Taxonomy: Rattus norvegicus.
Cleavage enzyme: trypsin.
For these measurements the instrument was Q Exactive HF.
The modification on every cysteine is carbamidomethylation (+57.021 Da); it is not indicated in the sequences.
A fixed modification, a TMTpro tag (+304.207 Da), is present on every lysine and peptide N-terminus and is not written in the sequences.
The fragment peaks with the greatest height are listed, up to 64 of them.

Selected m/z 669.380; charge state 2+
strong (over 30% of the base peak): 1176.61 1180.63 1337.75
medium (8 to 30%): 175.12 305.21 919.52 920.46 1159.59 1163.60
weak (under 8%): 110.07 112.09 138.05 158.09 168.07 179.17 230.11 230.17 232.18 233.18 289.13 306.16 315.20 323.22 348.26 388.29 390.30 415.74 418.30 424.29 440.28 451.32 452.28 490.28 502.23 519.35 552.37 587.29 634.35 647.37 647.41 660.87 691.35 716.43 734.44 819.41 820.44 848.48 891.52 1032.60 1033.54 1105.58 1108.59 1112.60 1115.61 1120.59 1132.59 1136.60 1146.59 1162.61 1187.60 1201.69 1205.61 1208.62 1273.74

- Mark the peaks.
  175.12 y1+ +R; 306.16 y2+ +M; 490.28 y4+ +AI; 691.35 y6+ +SN; 819.41 y7+ +Q; 920.46 y8+ +T; 418.30 b1+ +I; 519.35 b2+ +T; 647.41 b3+ +Q; 734.44 b4+ +S; 848.48 b5+ +N; 919.52 b6+ +A; 1032.60 b7+ +I; 158.09 y1-NH3+; 289.13 y2-NH3+; 587.29 y5-NH3+; 716.43 b4-H2O+; 390.30 a1+; 891.52 a6+; 660.87 parent-NH3++; 1337.75 parent+; 112.09 immonium R-NH3; 305.21 intact tag

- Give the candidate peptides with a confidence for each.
  #1 ITQSNAIMR (0.99)

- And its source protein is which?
  Glutathione S-transferase Mu 1 (Gstm1, P04905), residues 70 to 78; the same sequence is also encoded elsewhere (other genes: 2).

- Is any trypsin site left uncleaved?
  Count: 0.

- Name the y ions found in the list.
  y1, y2, y4, y6, y7 and y8.

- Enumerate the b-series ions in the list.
  b1, b2, b3, b4, b5, b6 and b7.